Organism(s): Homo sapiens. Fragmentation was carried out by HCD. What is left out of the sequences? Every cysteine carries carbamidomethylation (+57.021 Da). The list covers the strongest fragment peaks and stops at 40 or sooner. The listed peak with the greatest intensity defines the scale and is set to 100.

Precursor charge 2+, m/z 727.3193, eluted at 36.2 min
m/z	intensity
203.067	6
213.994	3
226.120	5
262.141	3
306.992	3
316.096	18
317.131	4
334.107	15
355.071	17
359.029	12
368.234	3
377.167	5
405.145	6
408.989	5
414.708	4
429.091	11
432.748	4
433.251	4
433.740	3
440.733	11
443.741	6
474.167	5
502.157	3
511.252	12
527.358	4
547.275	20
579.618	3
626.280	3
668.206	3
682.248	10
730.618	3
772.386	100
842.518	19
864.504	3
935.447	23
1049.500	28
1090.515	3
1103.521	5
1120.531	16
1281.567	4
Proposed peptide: DSMANYPQGLDDK
Assignment confidence: 99%
Mods: none; Theoretical neutral mass: 1452.6191 Da; Cleavages seen: 8 of 12; Source protein: Neuritin (NRN1, Q9NPD7); Residues: 47-59; Observed mass: 1452.624 Da
Interpreted peaks: [(203.067, "b2"), (226.120, "internal PQ"), (262.141, "y2"), (316.096, "b3-H2O"), (317.131, "internal MAN"), (334.107, "b3"), (377.167, "y3"), (405.145, "b4"), (502.157, "b5-NH3"), (511.252, "internal PQGLD"), (547.275, "y5"), (626.280, "internal PQGLDD"), (682.248, "b6"), (772.386, "y7"), (935.447, "y8"), (1049.500, "y9"), (1120.531, "y10")]